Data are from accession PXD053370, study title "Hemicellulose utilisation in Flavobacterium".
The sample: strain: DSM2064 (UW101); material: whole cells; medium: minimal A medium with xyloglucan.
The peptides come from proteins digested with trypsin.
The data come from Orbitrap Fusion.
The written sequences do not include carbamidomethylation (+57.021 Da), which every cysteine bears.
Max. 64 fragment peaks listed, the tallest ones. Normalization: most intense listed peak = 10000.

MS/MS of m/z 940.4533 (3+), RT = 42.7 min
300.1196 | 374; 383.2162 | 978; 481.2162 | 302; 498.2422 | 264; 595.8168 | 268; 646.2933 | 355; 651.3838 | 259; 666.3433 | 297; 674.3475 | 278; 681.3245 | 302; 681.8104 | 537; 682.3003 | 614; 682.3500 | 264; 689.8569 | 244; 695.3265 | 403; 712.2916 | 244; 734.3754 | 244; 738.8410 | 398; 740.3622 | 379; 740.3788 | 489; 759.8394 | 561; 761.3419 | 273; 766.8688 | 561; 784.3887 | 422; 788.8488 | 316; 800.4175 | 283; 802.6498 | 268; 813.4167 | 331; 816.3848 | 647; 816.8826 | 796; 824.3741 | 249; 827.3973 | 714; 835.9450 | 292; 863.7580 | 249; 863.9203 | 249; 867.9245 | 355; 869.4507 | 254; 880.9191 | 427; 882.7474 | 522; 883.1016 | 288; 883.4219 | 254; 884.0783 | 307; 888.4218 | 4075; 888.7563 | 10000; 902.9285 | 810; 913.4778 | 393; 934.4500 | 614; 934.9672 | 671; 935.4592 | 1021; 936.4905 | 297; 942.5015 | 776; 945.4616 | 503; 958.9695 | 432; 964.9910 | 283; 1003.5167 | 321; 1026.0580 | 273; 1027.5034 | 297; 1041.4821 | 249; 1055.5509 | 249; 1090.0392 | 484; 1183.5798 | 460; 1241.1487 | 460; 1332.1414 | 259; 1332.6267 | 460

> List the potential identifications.
GVPSDWATHMIGHELTALYEIDHAR, 0.99

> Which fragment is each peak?
383.2162: y3; 481.2162: y4-NH3; 498.2422: y4; 695.3265: b13++; 740.3622: y6; 759.8394: b14++; 784.3887: y13++; 816.3848: b15++; 816.8826: b15++ isotope; 869.4507: y15++; 888.4218: y23+++; 888.7563: y23+++ isotope; 934.4500: parent-H2O+++; 934.9672: y16++; 958.9695: b18++; 1003.5167: y17++; 1332.1414: y23++